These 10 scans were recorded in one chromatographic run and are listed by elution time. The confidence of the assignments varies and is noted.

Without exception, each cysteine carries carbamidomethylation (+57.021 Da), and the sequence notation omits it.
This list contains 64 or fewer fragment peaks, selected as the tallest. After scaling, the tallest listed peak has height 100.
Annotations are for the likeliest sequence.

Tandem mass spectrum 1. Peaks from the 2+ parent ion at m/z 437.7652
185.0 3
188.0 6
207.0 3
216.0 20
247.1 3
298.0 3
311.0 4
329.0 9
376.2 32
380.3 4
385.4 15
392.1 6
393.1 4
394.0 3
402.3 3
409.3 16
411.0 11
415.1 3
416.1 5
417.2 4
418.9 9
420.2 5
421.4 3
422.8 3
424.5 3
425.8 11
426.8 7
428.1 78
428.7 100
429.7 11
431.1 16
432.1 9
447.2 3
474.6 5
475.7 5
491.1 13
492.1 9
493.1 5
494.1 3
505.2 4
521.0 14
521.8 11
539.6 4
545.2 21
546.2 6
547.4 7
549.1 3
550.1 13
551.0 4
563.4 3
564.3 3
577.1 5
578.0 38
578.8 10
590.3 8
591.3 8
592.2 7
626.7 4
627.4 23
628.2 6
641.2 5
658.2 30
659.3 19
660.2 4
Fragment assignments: precursor-H2O++ 428.7, y6 658.2, y5 545.2, b4-H2O 411.0, y5 isotope 546.2
Peptide call: DTLVISVK [low]; else NTILWVK picked at isotope +1 [very low]

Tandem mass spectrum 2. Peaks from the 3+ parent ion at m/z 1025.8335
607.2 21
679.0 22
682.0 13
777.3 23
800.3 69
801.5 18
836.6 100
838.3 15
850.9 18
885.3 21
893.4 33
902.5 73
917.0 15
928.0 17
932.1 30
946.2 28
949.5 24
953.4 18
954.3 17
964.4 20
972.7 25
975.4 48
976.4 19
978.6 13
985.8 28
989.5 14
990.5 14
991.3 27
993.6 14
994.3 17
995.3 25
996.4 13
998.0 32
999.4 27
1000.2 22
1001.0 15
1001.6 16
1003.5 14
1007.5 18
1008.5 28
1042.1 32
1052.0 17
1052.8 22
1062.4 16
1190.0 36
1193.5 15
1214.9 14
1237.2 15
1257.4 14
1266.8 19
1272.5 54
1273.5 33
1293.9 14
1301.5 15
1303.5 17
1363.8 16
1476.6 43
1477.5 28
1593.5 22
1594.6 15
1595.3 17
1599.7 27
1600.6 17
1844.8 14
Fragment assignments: b18++ 902.5, y15++ 800.3, y12 1272.5, y9 975.4, b15 1476.6, b18-H2O++ 893.4, y12 isotope 1273.5, b21-H2O++ 1042.1, b15 isotope 1477.5, y15 1599.7, y7 777.3, y9 isotope 976.4, y25++ 1266.8, b20++ 1007.5, y16++ 850.9, y19++ 994.3, y15 isotope 1600.6, y10 1062.4, b24++ 1193.5, b17++ 838.3, b25++ 1237.2
Peptide call: RSNSVDTGPSSSLSTPTEPLSPTSSLGEER [fairly high]

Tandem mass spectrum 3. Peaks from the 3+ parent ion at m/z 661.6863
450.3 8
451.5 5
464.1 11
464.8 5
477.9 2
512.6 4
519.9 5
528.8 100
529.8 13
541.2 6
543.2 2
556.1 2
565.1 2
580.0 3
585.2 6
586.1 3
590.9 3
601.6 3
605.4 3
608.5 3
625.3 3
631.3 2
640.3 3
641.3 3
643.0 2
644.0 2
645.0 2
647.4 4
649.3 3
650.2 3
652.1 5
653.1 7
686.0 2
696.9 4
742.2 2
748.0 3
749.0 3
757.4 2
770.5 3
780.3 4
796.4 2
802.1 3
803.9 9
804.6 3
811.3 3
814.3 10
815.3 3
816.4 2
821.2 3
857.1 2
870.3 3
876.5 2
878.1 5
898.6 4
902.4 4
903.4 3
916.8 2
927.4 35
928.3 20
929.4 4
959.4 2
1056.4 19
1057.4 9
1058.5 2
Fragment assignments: y10++ 528.8, b8 927.4, b8 isotope 928.3, y10 1056.4, b8++ 464.1, b7 814.3, y10 isotope 1057.4, y8 902.4, b7 isotope 815.3, y8 isotope 903.4, y9 959.4
Peptide call: LDHTLYALPGPTIEDLSK [fairly high]

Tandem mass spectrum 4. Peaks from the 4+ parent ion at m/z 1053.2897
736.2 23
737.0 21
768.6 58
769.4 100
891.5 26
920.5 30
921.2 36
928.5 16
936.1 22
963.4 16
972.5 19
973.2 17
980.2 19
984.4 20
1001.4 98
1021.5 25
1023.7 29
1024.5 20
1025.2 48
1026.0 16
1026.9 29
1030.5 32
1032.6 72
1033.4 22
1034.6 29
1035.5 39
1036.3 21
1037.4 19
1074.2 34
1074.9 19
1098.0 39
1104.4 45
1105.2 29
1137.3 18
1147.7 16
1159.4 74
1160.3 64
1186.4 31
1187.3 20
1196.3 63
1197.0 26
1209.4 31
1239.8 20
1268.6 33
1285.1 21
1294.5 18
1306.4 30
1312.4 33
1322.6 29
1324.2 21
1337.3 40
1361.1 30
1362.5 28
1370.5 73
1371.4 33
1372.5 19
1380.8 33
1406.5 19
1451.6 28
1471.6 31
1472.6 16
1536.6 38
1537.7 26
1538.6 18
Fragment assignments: y29+++ 1001.4, y11 1159.4, b25++ 1370.5, y20++ 1032.6, y11 isotope 1160.3, y23++ 1196.3, y32+++ 1104.4, y21++ 1098.0, b19++ 1074.2, y27++ 1380.8, b37+++ 1312.4, b10 1209.4, y14 1471.6, y34+++ 1186.4, b25-H2O++ 1361.1, b11 1322.6, y19++ 984.4, y24++ 1239.8, y33+++ 1137.3, a11 or y25-H2O++ 1294.5, y22++ 1147.7, y14 isotope 1472.6
Peptide call: YMIDMFVHGDLKPGQSPVMPPPSLTPSKPALSTTALEEK [fairly high]

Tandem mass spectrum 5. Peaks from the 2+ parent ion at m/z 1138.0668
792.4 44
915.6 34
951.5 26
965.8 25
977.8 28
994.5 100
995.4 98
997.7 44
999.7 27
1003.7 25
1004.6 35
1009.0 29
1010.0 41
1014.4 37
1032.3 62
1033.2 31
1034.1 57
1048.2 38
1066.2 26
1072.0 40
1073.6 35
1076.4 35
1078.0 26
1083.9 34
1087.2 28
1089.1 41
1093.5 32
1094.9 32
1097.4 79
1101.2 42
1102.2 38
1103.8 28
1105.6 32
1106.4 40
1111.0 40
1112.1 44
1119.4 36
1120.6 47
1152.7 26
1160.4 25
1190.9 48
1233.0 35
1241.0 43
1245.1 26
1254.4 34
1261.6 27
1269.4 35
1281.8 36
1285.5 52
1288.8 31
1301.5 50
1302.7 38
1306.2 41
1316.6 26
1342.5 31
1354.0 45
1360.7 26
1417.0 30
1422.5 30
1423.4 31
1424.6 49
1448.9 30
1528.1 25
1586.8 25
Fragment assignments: y13 1301.5, y13 isotope 1302.7, a10 1003.7, y16 or b15 1586.8
Peptide call: SLETEEGDLGVLEVDTGIAEAK [low]

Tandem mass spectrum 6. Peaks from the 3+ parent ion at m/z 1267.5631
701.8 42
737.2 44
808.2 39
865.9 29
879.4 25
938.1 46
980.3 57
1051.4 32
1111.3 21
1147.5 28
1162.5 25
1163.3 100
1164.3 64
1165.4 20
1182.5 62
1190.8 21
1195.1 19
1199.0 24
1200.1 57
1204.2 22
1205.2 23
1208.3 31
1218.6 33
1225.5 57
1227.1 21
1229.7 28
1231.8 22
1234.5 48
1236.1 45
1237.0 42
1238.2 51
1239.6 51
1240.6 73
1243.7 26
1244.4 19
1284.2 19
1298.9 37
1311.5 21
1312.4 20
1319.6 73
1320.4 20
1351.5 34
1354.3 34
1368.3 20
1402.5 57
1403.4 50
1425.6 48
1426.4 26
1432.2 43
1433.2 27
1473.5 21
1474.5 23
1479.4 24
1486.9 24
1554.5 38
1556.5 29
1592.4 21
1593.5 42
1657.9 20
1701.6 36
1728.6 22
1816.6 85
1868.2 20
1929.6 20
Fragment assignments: y10 1163.3, b26++ 1319.6, y24++ 1225.5, b23++ 1200.1, y13 1402.5, b24-H2O++ 1239.6, y13 isotope 1403.4, y11 1234.5, y8 938.1, y14++ or y6-NH3 737.2, b28++ 1432.2, y13++ 701.8, b12 1351.5, b14 1479.4, y14 isotope 1474.5, y14 1473.5, b15 1592.4, b27++ 1368.3, b25++ 1284.2
Peptide call: DASSYLMMEHVSGALSDLSFGEAPAAPQPSM(ox)SSEER [fairly high]

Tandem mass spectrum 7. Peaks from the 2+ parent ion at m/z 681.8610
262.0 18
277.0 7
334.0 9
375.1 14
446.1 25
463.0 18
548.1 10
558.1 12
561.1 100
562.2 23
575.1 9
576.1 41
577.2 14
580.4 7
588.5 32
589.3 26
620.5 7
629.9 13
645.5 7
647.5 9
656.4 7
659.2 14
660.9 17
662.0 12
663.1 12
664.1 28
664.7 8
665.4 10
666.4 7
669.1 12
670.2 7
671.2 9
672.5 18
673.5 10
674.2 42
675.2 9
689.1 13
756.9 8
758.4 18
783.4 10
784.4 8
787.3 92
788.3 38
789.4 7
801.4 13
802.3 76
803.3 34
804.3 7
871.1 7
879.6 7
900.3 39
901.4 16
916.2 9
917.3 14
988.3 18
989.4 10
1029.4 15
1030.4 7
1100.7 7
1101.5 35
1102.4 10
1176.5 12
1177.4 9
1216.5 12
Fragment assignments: y6 674.2, y7 803.3, y4 446.1, b8 917.3, b6 689.1, b11 1216.5, y6 isotope 675.2, y8 916.2, b6-H2O 671.2, y6-H2O 656.4
Peptide call: FLEGLEDLEGLK [fairly high]

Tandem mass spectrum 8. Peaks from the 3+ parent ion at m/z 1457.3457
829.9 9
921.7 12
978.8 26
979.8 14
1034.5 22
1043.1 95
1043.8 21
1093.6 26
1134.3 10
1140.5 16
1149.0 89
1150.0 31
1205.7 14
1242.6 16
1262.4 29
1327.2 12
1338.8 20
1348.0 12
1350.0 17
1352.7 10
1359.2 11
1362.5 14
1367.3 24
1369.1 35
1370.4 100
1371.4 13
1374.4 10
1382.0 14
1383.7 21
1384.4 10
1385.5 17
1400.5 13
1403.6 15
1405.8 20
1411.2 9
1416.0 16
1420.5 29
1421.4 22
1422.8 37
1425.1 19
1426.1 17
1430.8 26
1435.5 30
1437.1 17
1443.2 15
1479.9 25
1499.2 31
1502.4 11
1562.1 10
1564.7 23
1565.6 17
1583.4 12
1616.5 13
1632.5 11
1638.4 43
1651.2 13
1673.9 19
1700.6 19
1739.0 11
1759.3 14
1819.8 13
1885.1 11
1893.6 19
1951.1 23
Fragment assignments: y23++ 1370.4, y17++ 1043.1, y19++ 1149.0, y27++ 1638.4, y25++ 1499.2, y32++ 1951.1, y26++ 1564.7, y11-NH3 1383.7, y33+++ 1338.8, y28++ 1673.9, y31++ 1893.6, b10 1242.6, y20++ 1205.7, y30++ 1819.8, y13++ 829.9
Peptide call: LNEIDFYEAFMEEPMTIPDKPNSEEEIVSFVEEHRR [fairly high]

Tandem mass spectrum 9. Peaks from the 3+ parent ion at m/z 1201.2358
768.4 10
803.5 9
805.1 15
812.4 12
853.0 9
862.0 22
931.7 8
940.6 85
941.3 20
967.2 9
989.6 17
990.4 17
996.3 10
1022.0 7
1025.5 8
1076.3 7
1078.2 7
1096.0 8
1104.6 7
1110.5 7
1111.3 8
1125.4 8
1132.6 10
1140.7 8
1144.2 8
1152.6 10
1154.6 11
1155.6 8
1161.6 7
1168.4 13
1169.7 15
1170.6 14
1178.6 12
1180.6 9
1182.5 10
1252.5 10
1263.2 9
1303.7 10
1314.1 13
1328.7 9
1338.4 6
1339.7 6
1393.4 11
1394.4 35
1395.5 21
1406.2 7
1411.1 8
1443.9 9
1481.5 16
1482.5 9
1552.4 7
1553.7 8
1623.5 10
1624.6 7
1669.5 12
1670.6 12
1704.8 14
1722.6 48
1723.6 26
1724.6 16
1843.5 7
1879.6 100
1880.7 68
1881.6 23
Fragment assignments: y16 1879.6, y16++ 940.6, y16 isotope 1880.7, b15 1722.6, y11 1394.4, b15 isotope 1723.6, b15++ 862.0, y11 isotope 1395.5, y17++ 990.4, y12 1481.5, y9 1168.4, y14 1669.5, y14 isotope 1670.6, b14++ 812.4, y23++ 1303.7, y20++ 1132.6, b8 996.3, b14 1623.5, b15-H2O++ 853.0, b17++ 967.2, y12 isotope 1482.5, y18++ 1025.5, y19++ 1076.3, b20++ 1104.6, b14 isotope 1624.6, b11 1338.4, b24++ 1339.7
Peptide call: EGREFDYVINDLTAVPISTSPEEDSTWDFLR [fairly high]

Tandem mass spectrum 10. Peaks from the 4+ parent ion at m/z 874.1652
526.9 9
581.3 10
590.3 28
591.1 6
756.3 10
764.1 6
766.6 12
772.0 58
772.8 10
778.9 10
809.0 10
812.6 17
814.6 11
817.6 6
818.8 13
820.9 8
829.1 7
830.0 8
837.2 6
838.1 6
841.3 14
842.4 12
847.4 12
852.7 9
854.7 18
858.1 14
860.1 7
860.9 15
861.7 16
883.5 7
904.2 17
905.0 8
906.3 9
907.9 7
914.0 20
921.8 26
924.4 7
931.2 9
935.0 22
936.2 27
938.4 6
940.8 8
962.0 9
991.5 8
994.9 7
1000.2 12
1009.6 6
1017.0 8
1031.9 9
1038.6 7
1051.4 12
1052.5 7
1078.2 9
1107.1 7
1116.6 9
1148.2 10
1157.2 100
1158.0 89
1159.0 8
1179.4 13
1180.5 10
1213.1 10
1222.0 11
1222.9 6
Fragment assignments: y20++ 1157.2, y20+++ 772.0, y10++ 590.3, y10 1179.4, y21++ 1222.0, b20++ 906.3, y7 817.6
Peptide call: DAEAGGGGAAPVVQSHASFTIEFDDCSPGKM(ox)KIK [fairly high]

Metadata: Digested with trypsin. Fragment ions were generated by CID. Fragment m/z values are accurate only to about 0.5.